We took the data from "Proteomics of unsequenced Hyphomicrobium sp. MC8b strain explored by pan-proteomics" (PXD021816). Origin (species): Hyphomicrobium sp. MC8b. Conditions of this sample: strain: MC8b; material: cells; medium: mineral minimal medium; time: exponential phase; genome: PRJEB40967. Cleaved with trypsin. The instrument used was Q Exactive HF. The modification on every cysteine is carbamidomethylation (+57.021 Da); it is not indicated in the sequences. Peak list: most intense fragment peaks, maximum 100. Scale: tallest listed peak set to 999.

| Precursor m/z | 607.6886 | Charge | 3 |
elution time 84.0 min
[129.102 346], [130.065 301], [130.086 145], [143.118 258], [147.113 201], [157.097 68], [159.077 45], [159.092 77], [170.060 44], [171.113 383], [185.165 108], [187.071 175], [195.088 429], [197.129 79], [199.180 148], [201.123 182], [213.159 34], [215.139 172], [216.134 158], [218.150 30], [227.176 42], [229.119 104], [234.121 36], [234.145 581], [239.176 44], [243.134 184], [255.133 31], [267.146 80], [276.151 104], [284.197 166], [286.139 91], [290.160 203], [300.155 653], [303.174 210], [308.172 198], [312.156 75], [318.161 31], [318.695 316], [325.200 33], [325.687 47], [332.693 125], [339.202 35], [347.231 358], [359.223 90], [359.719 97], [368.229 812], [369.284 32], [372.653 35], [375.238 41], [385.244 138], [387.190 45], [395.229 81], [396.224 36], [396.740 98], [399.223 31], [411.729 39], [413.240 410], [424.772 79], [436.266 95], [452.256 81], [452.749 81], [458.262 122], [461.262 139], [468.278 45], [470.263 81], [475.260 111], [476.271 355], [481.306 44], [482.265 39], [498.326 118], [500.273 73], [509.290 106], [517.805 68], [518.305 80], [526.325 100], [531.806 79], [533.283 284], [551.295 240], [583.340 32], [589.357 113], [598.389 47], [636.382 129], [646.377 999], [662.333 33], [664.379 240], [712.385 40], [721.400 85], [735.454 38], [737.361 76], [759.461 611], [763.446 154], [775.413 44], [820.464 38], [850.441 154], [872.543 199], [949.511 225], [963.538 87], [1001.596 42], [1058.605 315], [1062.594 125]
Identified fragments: y1 +K = 147.113, y2 +S = 234.145, y3 +L = 347.231, y4 +E = 476.271, y5 +I = 589.357, y6 +G = 646.377, y7 +L = 759.461, y8 +L = 872.543, y9 +E = 1001.596, y10 +G = 1058.605, b2 +HG = 195.088, b3 +L = 308.172, b4 +K = 436.266, b5 +D = 551.295, b5 2+ = 276.151, b6 +L = 664.379, b6 2+ = 332.693, b7 +V = 763.446, b8 +G = 820.464, b9 +E = 949.511, b9 2+ = 475.260, b10 +L = 1062.594, b10 2+ = 531.806, y1-H2O = 129.102, y1-NH3 = 130.086, y2-H2O = 216.134, y4-H2O = 458.262, b3-H2O = 290.160, b5-H2O = 533.283, b5-H2O 2+ = 267.146, a6 = 636.382, a7 = 735.454, internal GL-CO = 143.118, internal VG = 157.097, internal GE-CO = 159.077, internal GL = 171.113, internal LV-CO = 185.165, internal GE = 187.071, internal LL-CO = 199.180, internal LS = 201.123, internal LV = 213.159, internal EL-CO = 215.139, internal LL = 227.176, internal DL = 229.119, internal EL = 243.134, internal LLG = 284.197, internal VGE = 286.139, internal GEL = 300.155, internal LVGE = 399.223, internal GELL = 413.240
Proposed peptides: {"HGLKDLVGELLGIELSK": "55%", "HGLKDLVGEILGIELSK": "20%", "HGLKDLVGEILGIEISK": "20%"}
The I/L forms fit the peaks equally well.
Observed mass: 1820.044 Da